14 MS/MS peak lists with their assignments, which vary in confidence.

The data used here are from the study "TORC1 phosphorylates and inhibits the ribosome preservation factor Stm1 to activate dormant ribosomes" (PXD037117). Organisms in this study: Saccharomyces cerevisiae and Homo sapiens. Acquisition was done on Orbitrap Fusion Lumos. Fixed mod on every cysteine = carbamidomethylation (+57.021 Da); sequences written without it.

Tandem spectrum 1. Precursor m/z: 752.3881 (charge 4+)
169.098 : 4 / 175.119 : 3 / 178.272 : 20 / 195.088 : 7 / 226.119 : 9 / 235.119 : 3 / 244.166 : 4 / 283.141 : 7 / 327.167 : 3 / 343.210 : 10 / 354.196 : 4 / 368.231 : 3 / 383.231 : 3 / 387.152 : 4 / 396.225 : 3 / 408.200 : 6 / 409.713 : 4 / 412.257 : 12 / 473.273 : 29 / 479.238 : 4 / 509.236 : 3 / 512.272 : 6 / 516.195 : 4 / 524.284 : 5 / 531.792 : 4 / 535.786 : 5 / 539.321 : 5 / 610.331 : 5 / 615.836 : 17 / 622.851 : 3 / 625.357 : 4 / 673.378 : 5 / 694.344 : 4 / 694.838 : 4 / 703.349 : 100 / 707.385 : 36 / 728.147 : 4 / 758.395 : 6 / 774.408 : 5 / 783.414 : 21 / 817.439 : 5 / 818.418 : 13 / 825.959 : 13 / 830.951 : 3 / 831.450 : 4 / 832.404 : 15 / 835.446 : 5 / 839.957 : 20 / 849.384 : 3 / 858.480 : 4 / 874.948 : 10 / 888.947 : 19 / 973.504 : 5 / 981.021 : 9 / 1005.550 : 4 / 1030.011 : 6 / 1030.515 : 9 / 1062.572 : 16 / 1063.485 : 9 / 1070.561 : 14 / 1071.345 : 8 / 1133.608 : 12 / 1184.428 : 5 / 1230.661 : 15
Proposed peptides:
1) HGNVAS[+79.9663]LVQRISTYGLPAGGIQPHPQTK: 0.65
2) HGNVASLVQRIS[+79.9663]TYGLPAGGIQPHPQTK: 0.30
Peak labels, assuming the first:
mz,ion
473.273,y4
610.331,y5
707.385,y6
354.196,y6^2
835.446,y7
1005.550,y9
1062.572,y10
531.792,y10^2
1133.608,y11
1230.661,y12
615.836,y12^2
195.088,b2
408.200,b4
479.238,b5
832.404,b15^2
888.947,b16^2
1030.011,b20^2
817.439,y7-18
818.418,y7-17
409.713,y7-17^2
622.851,b12-98^2
673.378,b13-98^2
783.414,b15-98^2
839.957,b16-98^2
981.021,b20-98^2
169.098,PA internal
226.119,QP internal
235.119,PH internal
283.141,PAGG internal
327.167,PQT internal
396.225,GIQP internal
524.284,PAGGIQ internal
1030.515,b20^2 iso1

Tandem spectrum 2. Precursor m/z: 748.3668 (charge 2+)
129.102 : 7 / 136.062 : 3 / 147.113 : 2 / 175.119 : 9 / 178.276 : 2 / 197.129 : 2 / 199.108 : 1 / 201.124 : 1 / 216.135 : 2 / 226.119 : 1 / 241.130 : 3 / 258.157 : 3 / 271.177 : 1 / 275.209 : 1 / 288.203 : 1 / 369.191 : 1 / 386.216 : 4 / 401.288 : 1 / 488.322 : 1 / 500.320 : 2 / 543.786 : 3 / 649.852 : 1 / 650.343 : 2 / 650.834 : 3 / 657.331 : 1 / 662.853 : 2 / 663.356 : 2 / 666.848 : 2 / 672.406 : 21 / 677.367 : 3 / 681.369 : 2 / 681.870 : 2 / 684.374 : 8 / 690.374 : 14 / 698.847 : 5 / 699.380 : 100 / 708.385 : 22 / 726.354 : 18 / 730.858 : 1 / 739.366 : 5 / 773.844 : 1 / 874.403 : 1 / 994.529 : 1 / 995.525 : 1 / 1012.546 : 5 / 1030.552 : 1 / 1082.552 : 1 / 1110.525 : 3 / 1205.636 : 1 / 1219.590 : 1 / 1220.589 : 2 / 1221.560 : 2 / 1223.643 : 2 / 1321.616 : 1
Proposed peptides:
1) TRQPSSS[+79.9663]PSSIIR: 0.98
Molecular formula: C58H103N20O24P | Matched intensity: 64%
Peak labels:
mz,ion
175.119,y1
288.203,y2
401.288,y3
488.322,y4
672.406,y6
1110.525,y10
258.157,b2
386.216,b3
657.331,b6
1321.616,b12
271.177,y2-17
1012.546,y10-98
1221.560,y11-17
241.130,b2-17
369.191,b3-17
726.354,b7-98
1223.643,b12-98
699.380,p-98^2
739.366,p-18^2
201.124,SI internal
226.119,QP internal

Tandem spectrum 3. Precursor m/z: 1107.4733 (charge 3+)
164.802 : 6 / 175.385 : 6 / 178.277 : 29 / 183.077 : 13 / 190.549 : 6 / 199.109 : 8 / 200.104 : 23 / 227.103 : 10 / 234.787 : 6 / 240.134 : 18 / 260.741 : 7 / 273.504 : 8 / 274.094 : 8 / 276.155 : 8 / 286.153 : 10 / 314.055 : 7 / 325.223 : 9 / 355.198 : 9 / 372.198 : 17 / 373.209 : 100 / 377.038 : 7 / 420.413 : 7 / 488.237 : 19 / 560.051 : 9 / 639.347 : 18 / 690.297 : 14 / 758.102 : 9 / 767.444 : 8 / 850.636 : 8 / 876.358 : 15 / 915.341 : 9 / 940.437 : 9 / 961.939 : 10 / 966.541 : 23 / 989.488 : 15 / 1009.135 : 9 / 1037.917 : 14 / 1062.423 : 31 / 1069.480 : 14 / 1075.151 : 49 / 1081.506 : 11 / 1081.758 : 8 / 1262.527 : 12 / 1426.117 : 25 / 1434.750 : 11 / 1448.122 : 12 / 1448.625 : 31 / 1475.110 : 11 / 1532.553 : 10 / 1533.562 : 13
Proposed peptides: none found

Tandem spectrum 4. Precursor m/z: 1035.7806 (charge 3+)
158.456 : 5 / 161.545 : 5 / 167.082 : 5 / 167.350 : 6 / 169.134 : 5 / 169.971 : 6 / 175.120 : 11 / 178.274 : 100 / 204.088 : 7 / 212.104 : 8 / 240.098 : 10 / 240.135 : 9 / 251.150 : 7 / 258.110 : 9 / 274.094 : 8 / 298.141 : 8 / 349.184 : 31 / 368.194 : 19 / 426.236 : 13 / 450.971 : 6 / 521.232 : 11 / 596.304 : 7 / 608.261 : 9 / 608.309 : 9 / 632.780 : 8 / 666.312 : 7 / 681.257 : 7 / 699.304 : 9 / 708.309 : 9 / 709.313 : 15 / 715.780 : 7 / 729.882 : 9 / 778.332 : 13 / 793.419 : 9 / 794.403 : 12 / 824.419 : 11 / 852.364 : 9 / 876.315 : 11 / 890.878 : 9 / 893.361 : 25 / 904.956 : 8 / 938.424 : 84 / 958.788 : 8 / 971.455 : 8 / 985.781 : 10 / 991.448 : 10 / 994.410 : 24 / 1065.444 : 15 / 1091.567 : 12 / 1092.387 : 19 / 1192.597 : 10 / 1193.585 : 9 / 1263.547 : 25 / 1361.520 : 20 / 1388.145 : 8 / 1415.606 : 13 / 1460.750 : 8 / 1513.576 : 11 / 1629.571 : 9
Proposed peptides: unidentified

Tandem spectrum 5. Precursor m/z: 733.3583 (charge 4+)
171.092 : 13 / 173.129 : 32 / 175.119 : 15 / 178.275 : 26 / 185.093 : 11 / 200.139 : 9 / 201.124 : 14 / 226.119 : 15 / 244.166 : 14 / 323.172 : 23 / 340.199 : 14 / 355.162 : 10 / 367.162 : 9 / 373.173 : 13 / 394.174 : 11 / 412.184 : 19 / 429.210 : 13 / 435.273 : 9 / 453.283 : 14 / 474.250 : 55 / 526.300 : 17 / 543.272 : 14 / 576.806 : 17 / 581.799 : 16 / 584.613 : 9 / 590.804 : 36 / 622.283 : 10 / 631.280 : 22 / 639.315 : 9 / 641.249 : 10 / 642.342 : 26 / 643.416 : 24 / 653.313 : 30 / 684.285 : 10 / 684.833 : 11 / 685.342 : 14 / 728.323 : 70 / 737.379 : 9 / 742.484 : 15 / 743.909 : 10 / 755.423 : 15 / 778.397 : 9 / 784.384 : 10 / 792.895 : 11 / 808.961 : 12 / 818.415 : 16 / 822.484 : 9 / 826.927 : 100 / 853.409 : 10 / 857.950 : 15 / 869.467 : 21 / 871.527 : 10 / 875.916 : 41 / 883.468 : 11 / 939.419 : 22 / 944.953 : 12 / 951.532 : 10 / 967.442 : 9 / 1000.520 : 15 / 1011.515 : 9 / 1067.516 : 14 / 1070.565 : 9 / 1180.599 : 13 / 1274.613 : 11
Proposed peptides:
1) KDGQPSDPNKLPSVEENKNLVS[+79.9663]PAMR: 0.99
Molecular formula: C120H201N36O45PS | Matched intensity: 53%
Peak labels:
mz,ion
175.119,y1
474.250,y4
641.249,y5
853.409,y7
967.442,y8
875.916,y15^2
429.210,b4
728.323,b7
939.419,b9
1067.516,b10
1180.599,b11
590.804,b11^2
543.272,y5-98
642.342,y6-98
755.423,y7-98
869.467,y8-98
778.397,y14-98^2
826.927,y15-98^2
883.468,y16-98^2
226.119,b2-18
412.184,b4-17
581.799,b11-18^2
185.093,PS internal
340.199,PNK internal
453.283,PNKL internal
639.315,PSDPNK internal

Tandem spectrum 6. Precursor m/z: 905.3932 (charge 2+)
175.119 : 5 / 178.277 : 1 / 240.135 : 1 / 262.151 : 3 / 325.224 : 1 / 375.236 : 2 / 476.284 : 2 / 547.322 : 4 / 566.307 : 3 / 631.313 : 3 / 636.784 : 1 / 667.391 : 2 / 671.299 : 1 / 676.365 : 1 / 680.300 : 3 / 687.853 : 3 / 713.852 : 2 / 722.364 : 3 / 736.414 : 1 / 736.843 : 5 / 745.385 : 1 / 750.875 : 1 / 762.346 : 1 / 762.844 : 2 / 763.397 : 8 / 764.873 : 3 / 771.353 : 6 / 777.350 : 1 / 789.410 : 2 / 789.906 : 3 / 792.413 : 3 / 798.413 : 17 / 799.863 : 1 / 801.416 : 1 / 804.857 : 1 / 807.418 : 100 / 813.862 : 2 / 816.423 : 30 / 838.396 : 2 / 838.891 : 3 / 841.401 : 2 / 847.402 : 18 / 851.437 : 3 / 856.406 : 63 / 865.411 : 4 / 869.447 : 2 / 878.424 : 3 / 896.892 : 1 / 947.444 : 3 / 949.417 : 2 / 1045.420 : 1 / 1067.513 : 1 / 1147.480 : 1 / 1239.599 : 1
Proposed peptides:
1) LGS[+79.9663]LSARS[+79.9663]DSEATISR: 0.95
Molecular formula: C66H118N22O33P2 | Matched intensity: 37%
Peak labels:
mz,ion
175.119,y1
262.151,y2
375.236,y3
476.284,y4
547.322,y5
676.365,y6
763.397,y7
878.424,y8
1045.420,y9
636.784,y11^2
680.300,y12^2
736.843,y13^2
745.385,y7-18
947.444,y9-98
631.313,y12-98^2
671.299,y12-18^2
687.853,y13-98^2
771.353,y14-98^2
799.863,y15-98^2
240.135,b3-98
667.391,b7-98
949.417,b9-98
856.406,p-98^2

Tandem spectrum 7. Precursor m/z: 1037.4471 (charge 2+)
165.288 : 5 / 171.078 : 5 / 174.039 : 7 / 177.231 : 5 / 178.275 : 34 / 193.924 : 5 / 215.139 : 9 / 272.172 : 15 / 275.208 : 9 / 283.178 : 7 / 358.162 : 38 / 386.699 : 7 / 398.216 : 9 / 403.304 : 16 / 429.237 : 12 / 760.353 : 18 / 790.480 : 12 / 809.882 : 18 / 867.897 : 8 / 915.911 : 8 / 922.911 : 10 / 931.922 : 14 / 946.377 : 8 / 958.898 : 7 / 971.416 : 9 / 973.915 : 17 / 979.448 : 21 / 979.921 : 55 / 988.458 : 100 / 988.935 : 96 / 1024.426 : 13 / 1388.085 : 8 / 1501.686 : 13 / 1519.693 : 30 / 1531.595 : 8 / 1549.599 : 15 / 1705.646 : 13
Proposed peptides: no confident match

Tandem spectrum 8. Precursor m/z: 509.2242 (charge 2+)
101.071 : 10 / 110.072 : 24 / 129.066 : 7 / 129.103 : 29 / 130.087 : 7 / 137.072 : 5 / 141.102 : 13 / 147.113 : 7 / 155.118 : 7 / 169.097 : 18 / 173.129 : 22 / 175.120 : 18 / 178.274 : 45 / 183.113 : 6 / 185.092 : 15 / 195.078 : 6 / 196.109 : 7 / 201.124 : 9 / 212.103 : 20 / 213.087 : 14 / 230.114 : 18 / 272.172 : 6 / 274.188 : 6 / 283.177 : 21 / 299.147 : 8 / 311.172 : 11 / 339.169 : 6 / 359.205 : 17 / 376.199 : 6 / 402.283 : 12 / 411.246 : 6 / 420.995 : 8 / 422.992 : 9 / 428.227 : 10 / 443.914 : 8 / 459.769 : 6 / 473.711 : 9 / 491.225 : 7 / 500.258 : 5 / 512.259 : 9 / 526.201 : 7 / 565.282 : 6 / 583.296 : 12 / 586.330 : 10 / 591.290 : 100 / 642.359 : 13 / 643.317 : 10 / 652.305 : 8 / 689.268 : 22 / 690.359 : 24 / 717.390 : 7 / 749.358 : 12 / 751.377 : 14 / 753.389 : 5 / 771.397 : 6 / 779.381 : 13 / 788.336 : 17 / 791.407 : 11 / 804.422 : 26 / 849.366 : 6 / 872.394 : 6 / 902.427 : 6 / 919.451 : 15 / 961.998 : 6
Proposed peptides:
1) GATVYS[+79.9663]PSR: 0.98
Molecular formula: C40H65N12O17P | Matched intensity: 35%
Peak labels:
mz,ion
175.120,y1
359.205,y3
526.201,y4
689.268,y5
788.336,y6
129.066,b2
230.114,b3
428.227,y4-98
591.290,y5-98
690.359,y6-98
791.407,y7-98
212.103,b3-18
311.172,b4-18
101.071,a2

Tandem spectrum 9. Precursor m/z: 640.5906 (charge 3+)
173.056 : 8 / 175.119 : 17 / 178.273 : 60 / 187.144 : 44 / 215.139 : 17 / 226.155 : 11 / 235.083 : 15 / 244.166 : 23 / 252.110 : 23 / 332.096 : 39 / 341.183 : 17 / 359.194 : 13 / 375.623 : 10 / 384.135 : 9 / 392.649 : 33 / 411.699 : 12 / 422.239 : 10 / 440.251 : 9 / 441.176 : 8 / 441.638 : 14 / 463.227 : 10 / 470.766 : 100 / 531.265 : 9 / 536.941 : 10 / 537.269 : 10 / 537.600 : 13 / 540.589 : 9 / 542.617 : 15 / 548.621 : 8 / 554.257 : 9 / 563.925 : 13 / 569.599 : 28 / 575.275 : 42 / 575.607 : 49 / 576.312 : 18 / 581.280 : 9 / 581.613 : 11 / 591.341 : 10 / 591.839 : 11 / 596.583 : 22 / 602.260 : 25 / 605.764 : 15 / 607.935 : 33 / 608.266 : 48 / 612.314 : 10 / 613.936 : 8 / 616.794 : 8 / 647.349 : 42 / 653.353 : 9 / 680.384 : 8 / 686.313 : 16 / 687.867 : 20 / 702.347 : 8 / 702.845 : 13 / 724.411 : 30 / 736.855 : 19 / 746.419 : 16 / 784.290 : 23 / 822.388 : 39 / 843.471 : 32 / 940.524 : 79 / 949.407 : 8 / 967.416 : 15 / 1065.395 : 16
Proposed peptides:
1) NHS[+79.9663]GS[+79.9663]RT[+79.9663]PPVALNSSR: 0.99
Molecular formula: C68H117N26O33P3 | Matched intensity: 36%
Peak labels:
mz,ion
175.119,y1
463.227,y4
576.312,y5
647.349,y6
746.419,y7
843.471,y8
422.239,y8^2
940.524,y9
470.766,y9^2
252.110,b2
702.347,y13-98^2
235.083,b2-17
441.638,b7-98^2
607.935,p-98^3
608.266,p-98^3 iso1
702.845,y13-98^2 iso1

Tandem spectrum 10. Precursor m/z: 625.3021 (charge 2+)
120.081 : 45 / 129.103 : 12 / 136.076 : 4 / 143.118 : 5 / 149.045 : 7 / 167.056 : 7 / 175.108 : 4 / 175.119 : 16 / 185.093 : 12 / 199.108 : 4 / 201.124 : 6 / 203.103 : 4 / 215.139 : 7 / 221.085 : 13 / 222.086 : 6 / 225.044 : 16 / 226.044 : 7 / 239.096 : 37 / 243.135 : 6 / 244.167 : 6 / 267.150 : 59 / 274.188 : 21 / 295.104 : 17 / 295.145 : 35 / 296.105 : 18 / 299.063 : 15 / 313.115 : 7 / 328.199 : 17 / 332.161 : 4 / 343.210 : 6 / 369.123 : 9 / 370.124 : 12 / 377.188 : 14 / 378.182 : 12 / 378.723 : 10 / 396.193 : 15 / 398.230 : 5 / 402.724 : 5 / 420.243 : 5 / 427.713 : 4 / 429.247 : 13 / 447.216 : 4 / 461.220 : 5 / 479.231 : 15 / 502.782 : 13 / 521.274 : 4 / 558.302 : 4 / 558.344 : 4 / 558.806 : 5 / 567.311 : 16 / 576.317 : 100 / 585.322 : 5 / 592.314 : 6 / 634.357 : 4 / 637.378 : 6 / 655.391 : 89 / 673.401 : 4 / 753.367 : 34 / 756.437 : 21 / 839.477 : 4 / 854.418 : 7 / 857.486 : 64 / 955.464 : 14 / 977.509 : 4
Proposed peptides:
1) FFTTPSKS[+79.9663]VR: 0.85
2) FFTTPS[+79.9663]KSVR: 0.15
Molecular formula: C54H85N14O18P | Matched intensity: 70%
Peak labels, assuming the first:
mz,ion
175.119,y1
274.188,y2
753.367,y6
377.188,y6^2
854.418,y7
427.713,y7^2
955.464,y8
295.145,b2
396.193,b3
343.210,y3-98
655.391,y6-98
328.199,y6-98^2
756.437,y7-98
378.723,y7-98^2
857.486,y8-98
429.247,y8-98^2
502.782,y9-98^2
378.182,b3-18
479.231,b4-18
977.509,b9-98
267.150,a2
576.317,p-98^2
175.108,TT-28 internal
185.093,PS internal
199.108,TP internal
203.103,TT internal
296.105,KS[+79.9663] internal
120.081,immonium F

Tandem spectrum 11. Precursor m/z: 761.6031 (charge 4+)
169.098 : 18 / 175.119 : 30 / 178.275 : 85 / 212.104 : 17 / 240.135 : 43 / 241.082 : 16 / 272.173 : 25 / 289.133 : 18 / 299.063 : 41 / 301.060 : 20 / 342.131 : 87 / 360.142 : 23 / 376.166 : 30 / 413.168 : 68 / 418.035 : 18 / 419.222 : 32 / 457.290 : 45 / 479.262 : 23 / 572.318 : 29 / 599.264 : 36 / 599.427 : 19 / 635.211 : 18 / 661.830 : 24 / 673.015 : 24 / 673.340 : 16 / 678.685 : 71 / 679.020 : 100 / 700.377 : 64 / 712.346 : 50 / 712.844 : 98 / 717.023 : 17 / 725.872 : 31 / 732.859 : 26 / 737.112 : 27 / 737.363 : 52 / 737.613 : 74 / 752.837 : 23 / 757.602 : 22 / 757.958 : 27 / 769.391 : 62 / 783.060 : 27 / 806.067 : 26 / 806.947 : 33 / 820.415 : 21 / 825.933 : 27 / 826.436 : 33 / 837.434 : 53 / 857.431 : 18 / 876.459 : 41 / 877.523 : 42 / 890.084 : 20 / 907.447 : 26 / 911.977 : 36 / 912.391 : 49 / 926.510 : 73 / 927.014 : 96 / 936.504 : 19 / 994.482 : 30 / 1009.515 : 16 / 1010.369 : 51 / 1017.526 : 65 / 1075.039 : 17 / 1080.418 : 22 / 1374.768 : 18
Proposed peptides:
1) KCSPGS[+79.9663]PTDPNATLSKDEAAVHQDGKPR: 0.85
2) KCS[+79.9663]PGSPTDPNATLSKDEAAVHQDGKPR: 0.10
Molecular formula: C122H200N39O48PS | Matched intensity: 52%
Peak labels, assuming the first:
mz,ion
175.119,y1
272.173,y2
457.290,y4
572.318,y5
700.377,y6
837.434,y7
419.222,y7^2
936.504,y8
661.830,y12^2
725.872,y13^2
769.391,y14^2
825.933,y15^2
876.459,y16^2
911.977,y17^2
1017.526,y19^2
678.685,y19^3
1075.039,y20^2
717.023,y20^3
783.060,y22^3
890.084,y25^3
289.133,b2
376.166,b3
1010.369,b9
820.415,y7-17
599.264,b6-98
912.391,b9-98
737.112,p-98^4
212.104,PN internal
635.211,PGS[+79.9663]PTD internal
679.020,y19^3 iso1
737.363,p-98^4 iso1
737.613,p-98^4 iso2
826.436,y15^2 iso1

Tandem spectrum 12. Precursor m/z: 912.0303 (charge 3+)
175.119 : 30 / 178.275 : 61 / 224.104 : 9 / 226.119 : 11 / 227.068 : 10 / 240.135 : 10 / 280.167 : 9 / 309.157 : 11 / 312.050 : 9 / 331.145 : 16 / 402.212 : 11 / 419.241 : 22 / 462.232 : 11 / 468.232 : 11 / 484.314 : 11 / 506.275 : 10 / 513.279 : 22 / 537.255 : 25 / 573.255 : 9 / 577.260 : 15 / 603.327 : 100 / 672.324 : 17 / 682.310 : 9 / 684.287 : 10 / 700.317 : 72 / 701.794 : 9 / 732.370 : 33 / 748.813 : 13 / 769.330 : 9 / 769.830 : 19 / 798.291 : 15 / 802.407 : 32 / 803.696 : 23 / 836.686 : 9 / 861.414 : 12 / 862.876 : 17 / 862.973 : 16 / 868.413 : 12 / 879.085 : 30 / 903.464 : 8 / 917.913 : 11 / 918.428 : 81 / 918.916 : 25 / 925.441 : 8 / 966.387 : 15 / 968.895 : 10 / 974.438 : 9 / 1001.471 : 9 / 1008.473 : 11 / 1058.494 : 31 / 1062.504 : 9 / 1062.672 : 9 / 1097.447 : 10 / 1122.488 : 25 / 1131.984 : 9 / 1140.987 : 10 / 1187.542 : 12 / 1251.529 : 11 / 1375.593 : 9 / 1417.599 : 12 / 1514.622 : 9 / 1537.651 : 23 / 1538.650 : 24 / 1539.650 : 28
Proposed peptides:
1) SRHSS[+79.9663]YPAGTEDDEGM[+15.9949]GEEPSPFR: 0.75
2) SRHS[+79.9663]SYPAGTEDDEGM[+15.9949]GEEPSPFR: 0.10
3) S[+79.9663]RHSSYPAGTEDDEGM[+15.9949]GEEPSPFR: 0.10
Peak labels, assuming the first:
mz,ion
175.119,y1
419.241,y3
506.275,y4
603.327,y5
732.370,y6
861.414,y7
918.428,y8
1122.488,y10
1251.529,y11
968.895,y18^2
468.232,b4
798.291,b6
966.387,b8
402.212,y3-17
1001.471,y9-64
1058.494,y10-64
1187.542,y11-64
1417.599,y13-64
537.255,b5-98
700.317,b6-98
868.413,b8-98
925.441,b9-98
1514.622,b14-98
226.119,PAG internal

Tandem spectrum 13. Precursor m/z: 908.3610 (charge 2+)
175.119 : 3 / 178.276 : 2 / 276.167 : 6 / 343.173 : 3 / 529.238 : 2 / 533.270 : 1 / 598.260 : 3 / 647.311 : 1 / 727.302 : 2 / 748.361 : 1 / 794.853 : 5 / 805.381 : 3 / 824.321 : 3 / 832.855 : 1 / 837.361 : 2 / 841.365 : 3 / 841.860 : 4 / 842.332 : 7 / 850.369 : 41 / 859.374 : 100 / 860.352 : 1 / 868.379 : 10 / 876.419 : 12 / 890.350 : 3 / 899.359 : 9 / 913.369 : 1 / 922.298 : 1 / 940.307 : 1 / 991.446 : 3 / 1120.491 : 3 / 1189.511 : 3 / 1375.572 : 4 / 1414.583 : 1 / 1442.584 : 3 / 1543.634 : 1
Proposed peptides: unassigned

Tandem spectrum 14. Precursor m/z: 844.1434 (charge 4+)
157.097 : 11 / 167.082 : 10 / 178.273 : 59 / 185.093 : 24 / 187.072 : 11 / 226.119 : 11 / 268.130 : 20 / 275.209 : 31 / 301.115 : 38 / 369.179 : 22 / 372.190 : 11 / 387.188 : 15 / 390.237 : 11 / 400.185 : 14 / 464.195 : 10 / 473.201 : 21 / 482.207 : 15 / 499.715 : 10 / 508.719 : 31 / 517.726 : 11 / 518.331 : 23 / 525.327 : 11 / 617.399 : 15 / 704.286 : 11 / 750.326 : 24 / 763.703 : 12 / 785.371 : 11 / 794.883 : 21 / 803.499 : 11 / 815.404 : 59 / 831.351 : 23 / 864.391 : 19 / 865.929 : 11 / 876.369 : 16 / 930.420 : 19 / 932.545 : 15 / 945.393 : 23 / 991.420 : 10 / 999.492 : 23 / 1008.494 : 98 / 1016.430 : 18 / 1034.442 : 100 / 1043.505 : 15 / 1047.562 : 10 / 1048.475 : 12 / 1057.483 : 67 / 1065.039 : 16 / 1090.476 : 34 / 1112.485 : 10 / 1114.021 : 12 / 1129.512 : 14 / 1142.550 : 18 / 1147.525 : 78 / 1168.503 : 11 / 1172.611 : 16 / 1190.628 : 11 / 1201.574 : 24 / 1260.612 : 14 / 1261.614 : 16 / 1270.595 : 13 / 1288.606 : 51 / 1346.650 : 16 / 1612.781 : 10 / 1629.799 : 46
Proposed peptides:
1) NKDSGSDTASAIIPSTTPSVDS[+79.9663]DDESVVKDKK: 0.75
2) NKDSGSDTASAIIPSTTPS[+79.9663]VDSDDESVVKDKK: 0.25
Peak labels, assuming the first:
mz,ion
275.209,y2
390.237,y3
518.331,y4
617.399,y5
803.499,y7
932.545,y8
1047.562,y9
864.391,y15^2
1057.483,y19^2
1114.021,y20^2
704.286,b7
876.369,b9
482.207,b10^2
1034.442,b11
517.726,b11^2
1147.525,b12
1260.612,b13
1346.650,y12-98
865.929,y16-98^2
1008.494,y19-98^2
1048.475,y19-18^2
1065.039,y20-98^2
226.119,b2-17
945.393,b10-18
473.201,b10-18^2
1016.430,b11-18
508.719,b11-18^2
1129.512,b12-18
157.097,PS-28 internal
167.082,PS-18 internal
185.093,PS internal
387.188,PSTT internal
1261.614,b13 iso1